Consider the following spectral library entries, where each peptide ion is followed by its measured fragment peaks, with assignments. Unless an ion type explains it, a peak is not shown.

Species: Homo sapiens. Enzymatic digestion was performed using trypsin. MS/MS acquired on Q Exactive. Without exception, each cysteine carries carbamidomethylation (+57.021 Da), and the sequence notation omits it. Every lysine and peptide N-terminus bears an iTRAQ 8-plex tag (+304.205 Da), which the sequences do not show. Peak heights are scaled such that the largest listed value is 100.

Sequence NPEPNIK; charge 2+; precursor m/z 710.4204
305.209 19 whole tag
391.257 15 a1
419.252 100 b1
451.315 41 y1
516.306 6 b2
564.402 8 y2
645.345 17 b3
775.495 40 y4
856.441 6 b5
1001.587 16 y6
Confidence in the match: 0.95

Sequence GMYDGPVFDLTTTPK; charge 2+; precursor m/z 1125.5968
136.076 8 imm. Y
305.210 19 whole tag
362.230 57 b1
451.315 30 y1
465.276 23 a2
493.270 39 b2
548.368 100 y2
628.341 19 a3
649.413 10 y3
656.338 22 b3
750.461 6 y4
771.362 75 b4
828.385 26 b5
925.430 7 b6
996.511 8 a7
1024.503 15 b7
1286.605 15 b9
Confidence in the match: 0.99

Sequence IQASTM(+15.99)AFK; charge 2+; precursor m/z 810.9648
305.209 62 whole tag
390.299 23 a1
418.294 100 b1
451.315 81 y1
518.358 10 a2
546.353 53 b2
598.386 22 y2
617.390 33 b3
669.420 12 y3
778.965 38 p-CH4SO 2+
787.459 11 b5-H2O
888.502 11 b6-CH4SO
1011.575 12 y7-CH4SO
1139.626 11 y8-CH4SO
Confidence in the match: 0.99